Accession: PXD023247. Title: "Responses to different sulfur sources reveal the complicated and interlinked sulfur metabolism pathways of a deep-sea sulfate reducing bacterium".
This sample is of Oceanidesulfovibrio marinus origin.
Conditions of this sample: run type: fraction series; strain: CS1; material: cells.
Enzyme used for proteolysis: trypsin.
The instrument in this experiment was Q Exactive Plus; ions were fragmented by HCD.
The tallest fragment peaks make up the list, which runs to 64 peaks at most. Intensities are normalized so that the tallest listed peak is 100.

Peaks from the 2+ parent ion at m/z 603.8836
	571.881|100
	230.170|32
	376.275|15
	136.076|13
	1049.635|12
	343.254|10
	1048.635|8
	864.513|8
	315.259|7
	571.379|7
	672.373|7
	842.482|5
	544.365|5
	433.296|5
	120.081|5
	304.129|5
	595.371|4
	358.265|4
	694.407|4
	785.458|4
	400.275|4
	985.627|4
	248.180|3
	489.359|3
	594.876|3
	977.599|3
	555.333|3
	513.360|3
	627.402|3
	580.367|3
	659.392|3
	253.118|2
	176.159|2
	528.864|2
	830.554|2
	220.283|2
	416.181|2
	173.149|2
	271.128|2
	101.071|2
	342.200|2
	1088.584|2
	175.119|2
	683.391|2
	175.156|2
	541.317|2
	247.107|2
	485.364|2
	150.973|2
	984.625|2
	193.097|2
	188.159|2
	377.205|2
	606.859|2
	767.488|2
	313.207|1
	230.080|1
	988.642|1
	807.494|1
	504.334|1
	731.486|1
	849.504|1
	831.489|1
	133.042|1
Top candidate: (tmt)-IGLNFGK(tmt) (99%)
Chemical formula: C51[13C]8H97N11[15N]2O13
Calculated monoisotopic mass: 1205.7538 Da
Precursor error: -0.9 ppm
Share of listed intensity explained: 33%
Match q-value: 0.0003
From protein: NAD kinase (nadK, A0A6P1ZKF9)
Residues: 106-112
Termini: one end was not made by the enzyme
Order taken from the database: none
Marked peaks: 120.081 immonium F, 230.170 cleaved tag, 315.259 a1, 343.254 b1, 358.265 y1-H2O, 376.275 y1, 400.275 b2, 433.296 y2, 485.364 a3, 513.360 b3, 580.367 y3, 594.876 precursor-H2O 2+, 595.371 precursor-NH3 2+, 627.402 b4, 694.407 y4, 807.494 y5, 831.489 b6, 864.513 y6